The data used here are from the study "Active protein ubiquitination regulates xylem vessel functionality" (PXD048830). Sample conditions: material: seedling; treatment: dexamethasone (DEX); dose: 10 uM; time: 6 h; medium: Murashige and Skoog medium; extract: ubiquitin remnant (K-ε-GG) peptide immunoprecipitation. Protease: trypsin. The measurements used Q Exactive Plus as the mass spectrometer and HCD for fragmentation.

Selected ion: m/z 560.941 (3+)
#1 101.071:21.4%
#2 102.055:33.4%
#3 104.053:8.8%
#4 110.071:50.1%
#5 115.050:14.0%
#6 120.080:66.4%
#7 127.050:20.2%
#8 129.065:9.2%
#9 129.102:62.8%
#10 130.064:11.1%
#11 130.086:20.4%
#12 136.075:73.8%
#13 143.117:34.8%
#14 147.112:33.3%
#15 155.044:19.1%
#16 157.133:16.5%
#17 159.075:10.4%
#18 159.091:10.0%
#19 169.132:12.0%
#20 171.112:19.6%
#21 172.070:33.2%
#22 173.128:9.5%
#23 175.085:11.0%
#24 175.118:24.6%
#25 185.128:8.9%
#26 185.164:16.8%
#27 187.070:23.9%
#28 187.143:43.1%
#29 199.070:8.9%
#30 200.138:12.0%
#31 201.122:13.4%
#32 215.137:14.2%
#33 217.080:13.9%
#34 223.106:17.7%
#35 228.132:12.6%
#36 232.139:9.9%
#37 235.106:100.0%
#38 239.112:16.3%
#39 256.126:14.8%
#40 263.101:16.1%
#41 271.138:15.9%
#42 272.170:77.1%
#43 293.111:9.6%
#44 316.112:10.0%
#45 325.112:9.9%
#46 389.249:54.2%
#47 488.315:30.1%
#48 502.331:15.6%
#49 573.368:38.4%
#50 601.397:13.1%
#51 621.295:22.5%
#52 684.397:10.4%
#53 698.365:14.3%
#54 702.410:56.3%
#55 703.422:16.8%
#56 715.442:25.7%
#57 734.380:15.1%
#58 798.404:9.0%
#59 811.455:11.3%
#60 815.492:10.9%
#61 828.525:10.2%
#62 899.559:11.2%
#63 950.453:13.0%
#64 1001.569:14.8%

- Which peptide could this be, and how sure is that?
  {"GNESYEDAIEALK(gg)K": "99%"}

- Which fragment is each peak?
  102.055 [imm E], 129.102 [y1-H2O], 130.086 [y1-NH3], 136.075 [imm Y], 147.112 [y1], 155.044 [b2-NH3], 172.070 [b2], 316.112 [int(EDA)], 389.249 [y2], 502.331 [y3], 573.368 [y4], 684.397 [y5-H2O], 702.410 [y5], 815.492 [y6]

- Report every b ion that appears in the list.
  b2.

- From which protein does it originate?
  Beta carbonic anhydrase 2, chloroplastic (BCA2, P42737), residues 74 to 87 (not unique: other genes encoding it, 4).

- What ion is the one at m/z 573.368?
  mz=573.368; ion=y4; description=the last 4 residues (ALKK), charge 1+